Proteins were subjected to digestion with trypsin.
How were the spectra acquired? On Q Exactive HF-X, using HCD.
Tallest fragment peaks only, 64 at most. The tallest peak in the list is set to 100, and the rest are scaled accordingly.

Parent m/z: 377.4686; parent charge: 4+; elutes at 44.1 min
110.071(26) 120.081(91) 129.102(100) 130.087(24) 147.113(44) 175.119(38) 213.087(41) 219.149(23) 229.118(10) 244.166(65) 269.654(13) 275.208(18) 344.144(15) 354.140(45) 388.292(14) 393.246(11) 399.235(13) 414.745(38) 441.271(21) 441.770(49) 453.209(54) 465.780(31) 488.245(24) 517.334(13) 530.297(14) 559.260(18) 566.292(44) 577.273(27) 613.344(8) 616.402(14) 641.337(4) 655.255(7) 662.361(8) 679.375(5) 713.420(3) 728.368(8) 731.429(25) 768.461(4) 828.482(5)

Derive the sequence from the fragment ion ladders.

Given a precursor m/z of 377.4686 and a charge of 4+, the neutral mass equals 1505.845 Da.

Here is the y series, read from the C-terminus and starting from water plus a proton (19.018):
y1 147.113: +128.095 = K
y2 275.208: +128.095 = K
y3 388.292: +113.084 = L/I
y4 517.334: +129.042 = E
y5 616.402: +99.068 = V
y6 731.429: +115.027 = D
y7 828.482: +97.053 = P
Difference between MH+ and the last y ion: 678.37 = residues left unassigned

The b-ion series, read from the N-terminus, with a start of 1.007 (one proton):
b ion 354.140: +353.133 = residues left unassigned
b ion 453.209: +99.069 = V
b ion 566.292: +113.083 = L/I
b ion 679.375: +113.083 = L/I

Combined: <gap 353.133>VLLPDVELKK. These steps give only the mass of each gap. Leu and Ile weigh the same, so both are written L.

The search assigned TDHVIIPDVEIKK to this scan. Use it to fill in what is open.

Gap 353.133 -> TDH (353.134)
The whole peptide comes to 1505.845 Da, against 1505.845 measured.

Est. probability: 99%
Annotated peaks:
110.071: H immonium
129.102: y1-H2O
130.087: y1-NH3
147.113: y1
275.208: y2
344.144: internal-DVE
354.140: b3
388.292: y3
414.745: y7++
453.209: b4
517.334: y4
566.292: b5
616.402: y5
679.375: b6
713.420: y6-H2O
731.429: y6
828.482: y7